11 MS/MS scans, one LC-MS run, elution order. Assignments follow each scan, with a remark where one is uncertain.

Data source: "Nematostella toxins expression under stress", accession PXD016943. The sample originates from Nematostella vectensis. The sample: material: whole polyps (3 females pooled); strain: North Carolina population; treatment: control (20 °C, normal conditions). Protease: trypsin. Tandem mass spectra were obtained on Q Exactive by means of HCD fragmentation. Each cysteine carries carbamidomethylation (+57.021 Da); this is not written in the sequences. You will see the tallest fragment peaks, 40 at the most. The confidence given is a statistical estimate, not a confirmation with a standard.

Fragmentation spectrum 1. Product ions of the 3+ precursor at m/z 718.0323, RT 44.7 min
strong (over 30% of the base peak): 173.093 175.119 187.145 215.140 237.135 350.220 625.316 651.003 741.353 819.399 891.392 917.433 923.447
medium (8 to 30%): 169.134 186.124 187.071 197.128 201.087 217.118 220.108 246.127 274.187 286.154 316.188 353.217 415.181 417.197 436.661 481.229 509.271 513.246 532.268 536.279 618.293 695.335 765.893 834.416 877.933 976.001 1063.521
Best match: AEPVSHDVSALKEQQEEVR selected as M+1
Conf.: 0.90
Other possibilities: nothing close
Fragment assignments: a2+ 173.093; y1+ 175.119; b2+ 201.087; y2+ 274.187; y4+ 532.268; y17+++ 651.003; y13++ 765.893; y14++ 834.416; y15++ 877.933; y7+ 917.433; y17++ 976.001

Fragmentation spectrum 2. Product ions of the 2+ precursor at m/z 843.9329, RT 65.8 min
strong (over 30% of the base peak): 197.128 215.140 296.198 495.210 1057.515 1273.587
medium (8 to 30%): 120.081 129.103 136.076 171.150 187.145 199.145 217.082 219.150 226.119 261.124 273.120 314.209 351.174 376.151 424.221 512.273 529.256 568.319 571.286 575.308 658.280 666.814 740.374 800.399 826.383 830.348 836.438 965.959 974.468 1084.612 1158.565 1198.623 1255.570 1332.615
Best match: LTVVDTPGYGDGINHK selected as M+1
Conf.: 0.90
Other possibilities: nothing close
Fragment assignments: y1-H2O+ 129.103; imm(Y) 136.076; int(VV-CO) 171.150; a2+ 187.145; b2-H2O+ 197.128; int(VV) 199.145; b2+ 215.140; int(DT) 217.082; b3-H2O+ 296.198; b3+ 314.209; y10++ 529.256; y5+ 568.319; y7+ 740.374; y10+ 1057.515; y11+ 1158.565; y12-H2O+ 1255.570; y12+ 1273.587

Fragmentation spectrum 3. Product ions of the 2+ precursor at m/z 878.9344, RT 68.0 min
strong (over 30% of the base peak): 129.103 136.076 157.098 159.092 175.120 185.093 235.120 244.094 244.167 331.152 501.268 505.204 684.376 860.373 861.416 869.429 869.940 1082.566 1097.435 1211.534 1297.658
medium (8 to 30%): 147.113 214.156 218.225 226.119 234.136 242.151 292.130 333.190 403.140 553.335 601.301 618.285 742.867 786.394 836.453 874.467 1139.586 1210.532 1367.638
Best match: SPSWGTGPSVDHTLGTR selected as M+2
Conf.: 0.90
Other possibilities: nothing close
Fragment assignments: a2+ 157.098; imm(W) 159.092; y1+ 175.120; b2+ 185.093; y3+ 333.190; y6+ 684.376; y10+ 1082.566; y11+ 1139.586; y13+ 1297.658

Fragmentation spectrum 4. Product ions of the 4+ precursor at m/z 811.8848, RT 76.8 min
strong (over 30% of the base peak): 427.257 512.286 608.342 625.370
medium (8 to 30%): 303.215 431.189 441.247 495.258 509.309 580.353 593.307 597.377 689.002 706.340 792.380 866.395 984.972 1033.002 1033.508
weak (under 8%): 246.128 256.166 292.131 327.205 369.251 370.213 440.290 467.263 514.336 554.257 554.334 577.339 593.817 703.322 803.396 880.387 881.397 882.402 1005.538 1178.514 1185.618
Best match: SQQSPTYQGSNPPWAANQDPYHGALEDKR selected as M+2
Conf.: 0.50
Other possibilities: SQQSPTYQGSNPPWAAN(deam)QDPYHGALEDKR selected as M+1 0.05; none of these 0.45
Fragment assignments (top candidate): y2+ 303.215; b4+ 431.189; y10++ 593.307; y18+++ 689.002; y12-NH3++ 706.340; y18++ 1033.002; y18++ M+1 1033.508; b11+ 1178.514; y10+ 1185.618

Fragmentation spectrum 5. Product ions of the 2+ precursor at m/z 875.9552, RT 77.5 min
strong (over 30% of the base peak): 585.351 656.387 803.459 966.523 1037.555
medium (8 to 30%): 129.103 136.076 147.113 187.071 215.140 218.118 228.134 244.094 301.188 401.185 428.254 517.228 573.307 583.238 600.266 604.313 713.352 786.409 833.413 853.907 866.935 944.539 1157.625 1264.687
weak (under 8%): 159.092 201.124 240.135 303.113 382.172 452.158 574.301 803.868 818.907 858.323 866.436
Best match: LGEGENLAYFAPANRK selected as M+1
Conf.: 0.99
Other possibilities: nothing close
Fragment assignments: y1-H2O+ 129.103; imm(Y) 136.076; y1+ 147.113; int(GE) 187.071; int(NL) 228.134; int(APA) 240.135; int(EN) 244.094; b6-NH3+ 583.238; y5+ 585.351; b6+ 600.266; y6+ 656.387; b7+ 713.352; y7+ 803.459; y15++ 818.907; parent-NH3++ 866.935; y8+ 966.523; y9+ 1037.555; y11+ 1264.687

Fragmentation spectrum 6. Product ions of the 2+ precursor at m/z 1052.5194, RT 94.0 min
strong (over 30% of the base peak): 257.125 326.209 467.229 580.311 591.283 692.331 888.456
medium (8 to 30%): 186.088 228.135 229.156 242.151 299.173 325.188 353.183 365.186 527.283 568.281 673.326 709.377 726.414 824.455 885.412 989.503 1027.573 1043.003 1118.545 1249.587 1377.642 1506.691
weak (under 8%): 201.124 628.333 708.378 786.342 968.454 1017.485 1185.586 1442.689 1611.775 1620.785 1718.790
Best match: QGALNLEQMETPVTPEAM(ox)K selected as M+1
Conf.: 0.98
Other possibilities: nothing close
Fragment assignments: b2+ 186.088; int(VT) 201.124; int(LN) 228.135; int(GAL) 242.151; b3+ 257.125; int(ALN) 299.173; b4-NH3+ 353.183; y3+ 365.186; b5-NH3+ 467.229; y5-CH4SO+ 527.283; b6-NH3+ 580.311; y5+ 591.283; y6-CH4SO+ 628.333; y6+ 692.331; y8-CH4SO+ 824.455; y8+ 888.456; b9-NH3+ 968.454; y9+ 989.503; parent-H2O++ 1043.003; y10+ 1118.545; y11-CH4SO+ 1185.586; y11+ 1249.587; y12+ 1377.642; y13-CH4SO+ 1442.689; y13+ 1506.691

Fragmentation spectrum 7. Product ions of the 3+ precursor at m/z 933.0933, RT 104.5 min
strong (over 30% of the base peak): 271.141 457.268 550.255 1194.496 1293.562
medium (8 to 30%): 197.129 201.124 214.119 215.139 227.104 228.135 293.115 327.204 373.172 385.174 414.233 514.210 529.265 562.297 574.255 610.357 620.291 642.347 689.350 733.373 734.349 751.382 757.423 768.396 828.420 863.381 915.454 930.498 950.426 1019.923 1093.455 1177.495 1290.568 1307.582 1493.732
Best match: GKDPVIFPCQCWLDESEGDGQTTR selected as M+2
Conf.: 0.90
Other possibilities: nothing close
Fragment assignments: y5+ 562.297; b6+ 610.357; y7+ 734.349; b7+ 757.423; y9+ 950.426; y17++ 1019.923; y18++ 1093.455; y11+ 1194.496; y12+ 1307.582

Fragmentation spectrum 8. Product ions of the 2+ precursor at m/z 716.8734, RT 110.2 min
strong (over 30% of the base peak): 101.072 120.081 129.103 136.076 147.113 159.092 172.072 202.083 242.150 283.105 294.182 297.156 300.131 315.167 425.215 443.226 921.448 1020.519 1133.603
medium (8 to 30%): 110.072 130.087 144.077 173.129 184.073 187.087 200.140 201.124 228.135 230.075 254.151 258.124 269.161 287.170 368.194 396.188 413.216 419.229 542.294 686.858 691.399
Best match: (carb)-QQLVDDHFLFK
Conf.: 0.85
Other possibilities: none of these 0.15
Fragment assignments: imm(Q) 101.072; imm(H) 110.072; imm(F) 120.081; y1-H2O+ 129.103; y1-NH3+ 130.087; a1+ 144.077; y1+ 147.113; b1+ 172.072; int(QL) 242.150; b2-NH3+ 283.105; y2+ 294.182; b2+ 300.131; b3-NH3+ 396.188; b3+ 413.216; y5+ 691.399; y7+ 921.448; y8+ 1020.519; y9+ 1133.603

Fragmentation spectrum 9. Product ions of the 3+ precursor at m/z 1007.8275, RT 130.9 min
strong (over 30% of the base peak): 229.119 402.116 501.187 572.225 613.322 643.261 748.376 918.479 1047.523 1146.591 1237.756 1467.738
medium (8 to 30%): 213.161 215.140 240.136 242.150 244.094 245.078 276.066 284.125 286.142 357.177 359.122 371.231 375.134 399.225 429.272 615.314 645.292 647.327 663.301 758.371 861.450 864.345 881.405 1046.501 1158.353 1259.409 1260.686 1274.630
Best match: EKVNLGEFEDINEDEIVEGLTEEELK selected as M+1
Conf.: 0.85
Other possibilities: none of these 0.15
Fragment assignments: b2-H2O+ 240.136; int(VEG) 286.142; int(INE) 357.177; int(NED) 359.122; y3-H2O+ 371.231; int(IVEG) 399.225; y5+ 647.327; y6+ 748.376; y7+ 861.450; b15++ 881.405; y8+ 918.479; y9+ 1047.523; y10+ 1146.591; b11+ 1274.630

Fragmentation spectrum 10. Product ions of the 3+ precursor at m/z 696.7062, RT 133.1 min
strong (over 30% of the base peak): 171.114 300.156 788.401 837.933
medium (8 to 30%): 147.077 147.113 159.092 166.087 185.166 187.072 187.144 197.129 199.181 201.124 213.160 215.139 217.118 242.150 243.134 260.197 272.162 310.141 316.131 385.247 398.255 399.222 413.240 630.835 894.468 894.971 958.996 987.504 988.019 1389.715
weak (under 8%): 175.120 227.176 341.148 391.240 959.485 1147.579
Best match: LGEIVWELDEVRQEMLK selected as M+1
Conf.: 0.99
Other possibilities: nothing close
Fragment assignments: y1+ 147.113; imm(W) 159.092; b2+ 171.114; int(IV-CO) 185.166; int(GE) 187.072; int(IV) 213.160; int(EI-CO) 215.139; int(EI) 243.134; y2+ 260.197; a3+ 272.162; b3+ 300.156; int(WE) 316.131; a4+ 385.247; y3+ 391.240; int(GEIV) 399.222; b4+ 413.240; y10++ 630.835; y12++ 788.401; y13++ 837.933; y14++ 894.468; y14++ M+1 894.971; y15++ 958.996; y16++ 987.504; y9+ 1147.579; y11+ 1389.715

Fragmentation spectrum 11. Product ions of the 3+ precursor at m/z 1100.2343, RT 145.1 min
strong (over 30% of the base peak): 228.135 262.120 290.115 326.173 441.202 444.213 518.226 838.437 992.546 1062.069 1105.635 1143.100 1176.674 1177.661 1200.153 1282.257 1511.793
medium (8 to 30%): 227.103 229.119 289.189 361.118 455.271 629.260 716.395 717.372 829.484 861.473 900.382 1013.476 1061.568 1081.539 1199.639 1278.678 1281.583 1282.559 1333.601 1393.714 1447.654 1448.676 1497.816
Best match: MGDPLDDGVIYGPLHNEQAVAIYLNAIEAAK selected as M+1
Conf.: 0.90
Other possibilities: nothing close
Fragment assignments: y3+ 289.189; int(DPL) 326.173; int(DPLD) 441.202; b6+ 629.260; y7+ 716.395; y8+ 829.484; b9+ 900.382; y9+ 992.546; b10+ 1013.476; y20++ 1061.568; y20++ M+1 1062.069; y10+ 1105.635; y21++ 1143.100; y11+ 1176.674; y22++ 1199.639; y28++ 1497.816